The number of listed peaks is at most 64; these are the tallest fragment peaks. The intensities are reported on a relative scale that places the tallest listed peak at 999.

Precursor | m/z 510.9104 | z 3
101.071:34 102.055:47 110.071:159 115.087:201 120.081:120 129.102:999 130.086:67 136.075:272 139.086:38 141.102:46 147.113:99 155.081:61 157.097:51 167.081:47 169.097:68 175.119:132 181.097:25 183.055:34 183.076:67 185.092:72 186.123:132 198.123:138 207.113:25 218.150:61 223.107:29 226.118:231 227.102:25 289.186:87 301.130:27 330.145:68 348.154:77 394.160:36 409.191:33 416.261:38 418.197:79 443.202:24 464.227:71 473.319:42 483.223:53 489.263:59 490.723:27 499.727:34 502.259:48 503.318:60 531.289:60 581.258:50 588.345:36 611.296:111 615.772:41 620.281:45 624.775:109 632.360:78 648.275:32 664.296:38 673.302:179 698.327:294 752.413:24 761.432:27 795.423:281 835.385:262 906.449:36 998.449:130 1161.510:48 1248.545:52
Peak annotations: imm H = 110.071, imm F = 120.081, imm Y = 136.075, PS-CO internal = 157.097, PS-H2O internal = 167.081, b2-NH3 = 169.097, y1 = 175.119, PS internal = 185.092, b2 = 186.123, YH internal = 301.130, PSY-H2O internal = 330.145, PSY internal = 348.154, y7-H2O++ = 409.191, y7++ = 418.197, y4 = 464.227, y8-H2O++ = 490.723, y8++ = 499.727, y9++ = 581.258, y5 = 611.296, y10-H2O++ = 615.772, y10++ = 624.775, PSYYH internal = 648.275, y11-H2O++ = 664.296, y11++ = 673.302, y6 = 698.327, y7 = 835.385, y8 = 998.449, y9 = 1161.510, y10 = 1248.545
Interpretation: GKPSYYHSFGMTR (confidence 99%)
Mods: none | Theoretical neutral mass: 1529.7085 Da | Protein match: Carotenoid-cleaving dioxygenase, mitochondrial (BCO2, Q9BYV7) | Location: 280-292 | Species: Homo sapiens | Precursor neutral mass: 1529.709 Da | Order not fixed by the main ion series: G1-K2, G10-T12

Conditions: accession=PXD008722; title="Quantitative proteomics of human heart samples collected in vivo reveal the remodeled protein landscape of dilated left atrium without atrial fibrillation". This sample is of Homo sapiens origin. Conditions of this sample: material: right atrium biopsy; clinical group: mitral valve regurgitation; fraction: 4. Cleaved with trypsin. Instrument: Q Exactive, HCD.